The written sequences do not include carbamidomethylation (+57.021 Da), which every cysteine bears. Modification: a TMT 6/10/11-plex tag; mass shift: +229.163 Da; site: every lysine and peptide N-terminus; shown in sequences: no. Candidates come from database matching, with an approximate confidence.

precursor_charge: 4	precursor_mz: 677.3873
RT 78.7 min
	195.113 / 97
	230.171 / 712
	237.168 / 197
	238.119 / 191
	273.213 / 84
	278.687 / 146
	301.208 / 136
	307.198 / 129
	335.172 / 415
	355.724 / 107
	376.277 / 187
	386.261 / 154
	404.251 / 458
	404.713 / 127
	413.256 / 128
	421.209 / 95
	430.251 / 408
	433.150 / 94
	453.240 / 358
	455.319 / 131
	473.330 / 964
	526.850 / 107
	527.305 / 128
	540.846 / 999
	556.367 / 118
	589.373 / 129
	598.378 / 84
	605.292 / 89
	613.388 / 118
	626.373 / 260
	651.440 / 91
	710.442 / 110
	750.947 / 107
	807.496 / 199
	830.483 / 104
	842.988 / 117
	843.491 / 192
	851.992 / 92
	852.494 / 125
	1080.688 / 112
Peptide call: AEPVPKPPPETTVPPGT[Phospho]PK
Assignment confidence: secure
Mods: phosphorylation on T17
Monoisotopic mass: 2705.5014 Da
Intensity explained: 86%
Bond coverage: 12 of 18
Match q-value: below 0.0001
From protein: Protein bassoon (Bsn, O88737)
Position in protein: 629-647
Assigned peaks:
	195.113 / 97 "PP internal"
	230.171 / 712 "tag ion"
	237.168 / 197 "y2++"
	238.119 / 191 "n/a"
	273.213 / 84 "a1+"
	278.687 / 146 "y3-H3PO4++"
	301.208 / 136 "b1+"
	307.198 / 129 "y4-H3PO4++"
	335.172 / 415 "n/a"
	355.724 / 107 "y5-H3PO4++"
	376.277 / 187 "y1+"
	386.261 / 154 "n/a"
	404.251 / 458 "y6-H3PO4++"
	404.713 / 127 "y5++"
	413.256 / 128 "n/a"
	421.209 / 95 "PPPE internal"
	430.251 / 408 "b2+"
	433.150 / 94 "PPGT[Phospho] internal"
	453.240 / 358 "y6++"
	455.319 / 131 "y2-H2O+"
	473.330 / 964 "y2+"
	526.850 / 107 "n/a"
	527.305 / 128 "b3+"
	540.846 / 999 "b6++"
	556.367 / 118 "y3-H3PO4+"
	589.373 / 129 "b7++"
	598.378 / 84 "a4+"
	605.292 / 89 "n/a"
	613.388 / 118 "y4-H3PO4+"
	626.373 / 260 "b4+"
	651.440 / 91 "PVPK internal"
	710.442 / 110 "y5-H3PO4+"
	750.947 / 107 "b10++"
	807.496 / 199 "y6-H3PO4+"
	830.483 / 104 "n/a"
	842.988 / 117 "b12-H2O++"
	843.491 / 192 "b12-H2O++ M+1"
	851.992 / 92 "b12++"
	852.494 / 125 "b12++ M+1"
	1080.688 / 112 "b6+"

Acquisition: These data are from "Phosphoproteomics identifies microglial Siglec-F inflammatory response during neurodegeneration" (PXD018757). Source organism: Mus musculus. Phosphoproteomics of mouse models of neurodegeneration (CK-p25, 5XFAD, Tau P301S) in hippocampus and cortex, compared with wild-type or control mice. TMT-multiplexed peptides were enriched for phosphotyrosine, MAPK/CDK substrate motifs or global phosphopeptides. Experimental condition: method: TMT labelled, phosphopeptide enrichment, LC-MS/MS. The protease here was trypsin. Fragmentation type: HCD.